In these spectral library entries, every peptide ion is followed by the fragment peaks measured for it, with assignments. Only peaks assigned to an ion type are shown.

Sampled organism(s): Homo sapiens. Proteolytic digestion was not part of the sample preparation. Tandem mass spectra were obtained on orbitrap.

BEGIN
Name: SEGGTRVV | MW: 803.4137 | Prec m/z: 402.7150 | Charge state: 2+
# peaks
60.046   1233 = a1
72.082   929 = imm(V)
84.045   209 = imm(E-H2O)
102.056   403 = imm(E)
118.087   278 = y1
189.087   6376 = a2
217.083   2739 = b2
372.200   451 = internal-GGTR
474.306   266 = y4
531.328   681 = y5
570.339   216 = y6-H2O
588.349   9999 = y6
699.378   363 = y7-H2O
717.392   247 = y7
END
How sure: 99%

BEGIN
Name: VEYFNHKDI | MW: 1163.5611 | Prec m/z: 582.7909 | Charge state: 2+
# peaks
84.081   4721 = imm(K-NH3)
86.097   2815 = imm(L/I)
102.056   1151 = imm(E)
110.072   1783 = imm(H)
120.081   770 = imm(F)
136.076   3530 = imm(Y)
201.124   9296 = a2
229.119   7275 = b2
252.110   690 = internal-NH
266.161   1411 = internal-HK
375.224   1308 = y3
392.185   695 = b3
512.285   1705 = y4
527.276   759 = internal-FNHK
562.243   978 = internal-YFNH
626.325   1950 = y5
773.392   2724 = y6
918.457   942 = b7
919.445   948 = y7-NH3
936.460   9999 = y7
1033.461   984 = b8
1047.490   3047 = y8-H2O
1065.497   3164 = y8
END
How sure: 99%

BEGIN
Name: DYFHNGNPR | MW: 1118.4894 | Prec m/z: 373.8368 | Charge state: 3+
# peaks
88.040   4392 = a1
110.072   3629 = imm(H)
136.076   4247 = imm(Y)
175.119   9999 = y1
251.103   8936 = a2
272.172   3270 = y2
443.237   1806 = y4
557.280   8267 = y5
694.333   8439 = y6
841.403   2938 = y7
END
How sure: 99%